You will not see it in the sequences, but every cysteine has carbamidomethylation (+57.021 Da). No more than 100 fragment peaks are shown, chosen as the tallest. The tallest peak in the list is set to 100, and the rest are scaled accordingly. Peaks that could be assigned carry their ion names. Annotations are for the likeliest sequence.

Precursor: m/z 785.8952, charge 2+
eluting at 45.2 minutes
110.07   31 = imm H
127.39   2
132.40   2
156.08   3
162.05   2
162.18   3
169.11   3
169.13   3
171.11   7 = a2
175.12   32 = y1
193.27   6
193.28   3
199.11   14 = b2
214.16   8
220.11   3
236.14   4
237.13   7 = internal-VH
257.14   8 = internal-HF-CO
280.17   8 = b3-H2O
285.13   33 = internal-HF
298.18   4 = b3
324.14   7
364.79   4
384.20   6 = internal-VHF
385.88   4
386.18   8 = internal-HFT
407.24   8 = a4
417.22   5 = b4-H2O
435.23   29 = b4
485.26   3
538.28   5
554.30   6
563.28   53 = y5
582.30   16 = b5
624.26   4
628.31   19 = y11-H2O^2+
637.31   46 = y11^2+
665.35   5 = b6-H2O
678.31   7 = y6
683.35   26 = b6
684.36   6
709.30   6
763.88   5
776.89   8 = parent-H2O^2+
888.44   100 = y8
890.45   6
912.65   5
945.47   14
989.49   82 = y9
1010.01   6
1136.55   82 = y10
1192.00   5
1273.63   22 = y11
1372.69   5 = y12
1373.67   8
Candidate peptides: {"TPVHFTPLDSSVDR": "99%"}
Elemental formula: C69H107N19O23; Calculated monoisotopic mass: 1569.7787 Da; Intensity explained: 83%; Protein match: Nitric oxide synthase-interacting protein (NOSIP, Q9Y314); Protein positions: 198-211; Neutral mass: 1569.776 Da; Stretches of unproven order: T1-P2, P7-L8, S10-D13

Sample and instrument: The sample was prepared from Homo sapiens. Fragmentation technique: HCD.